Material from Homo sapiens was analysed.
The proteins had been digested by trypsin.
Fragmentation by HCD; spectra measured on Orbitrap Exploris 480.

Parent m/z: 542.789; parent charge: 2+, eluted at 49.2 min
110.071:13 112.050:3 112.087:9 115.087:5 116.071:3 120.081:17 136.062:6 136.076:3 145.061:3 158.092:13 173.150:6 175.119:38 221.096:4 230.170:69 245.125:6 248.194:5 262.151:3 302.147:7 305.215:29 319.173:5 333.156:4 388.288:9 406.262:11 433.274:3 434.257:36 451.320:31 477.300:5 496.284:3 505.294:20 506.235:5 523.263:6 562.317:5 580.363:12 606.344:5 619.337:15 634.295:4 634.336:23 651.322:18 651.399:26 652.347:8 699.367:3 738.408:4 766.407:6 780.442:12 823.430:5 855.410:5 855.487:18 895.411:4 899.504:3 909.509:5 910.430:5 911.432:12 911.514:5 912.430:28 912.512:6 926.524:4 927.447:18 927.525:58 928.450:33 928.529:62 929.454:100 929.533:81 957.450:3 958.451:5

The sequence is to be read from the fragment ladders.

The precursor at m/z 542.789, charge 2+, has a neutral mass of 1083.563 Da.

With water plus a proton (19.018) as the starting point, the y ladder from the C-terminus reads:
y1 175.119: +156.101 = R
y2 262.151: +87.032 = S
y3 319.173: +57.022 = G
y5 523.263: +204.090 = a gap that may be F + G (this step gives no order)
y6 651.322: +128.059 = Q
Step from the last y ion to MH+: 433.25 = E with the terminal +304.21

b series, reading in from the N-terminus, initial value a proton (1.007):
b1 434.257: +433.250 = E with the terminal +304.21
b2 562.317: +128.060 = Q
b3 619.337: +57.020 = G
b4 766.407: +147.070 = F
b5 823.430: +57.023 = G
Interval from the last b ion to the full peptide (MH+ less H2O): 243.13 = a gap that may be R + S (this step gives no order)

Answer: the peptide is [+304.2071]-EQGFGSR, with calculated mass 1083.563 Da.

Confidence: 99%
Annotation:
- y(1), 175.119
- y(2), 262.151
- y(3), 319.173
- y(5), 523.263
- y(6), 651.322
- b(1), 434.257
- b(2), 562.317
- b(3), 619.337
- b(4), 766.407
- b(5), 823.430
- y(1)-NH3, 158.092
- y(2)-NH3, 245.125
- y(3)-NH3, 302.147
- y(5)-NH3, 506.235
- y(6)-NH3, 634.295
- a(1), 406.262
- a(4), 738.408
- internal QGF, 333.156
- Imm-R-NH3, 112.087
- Imm-F, 120.081
- cleaved tag, 305.215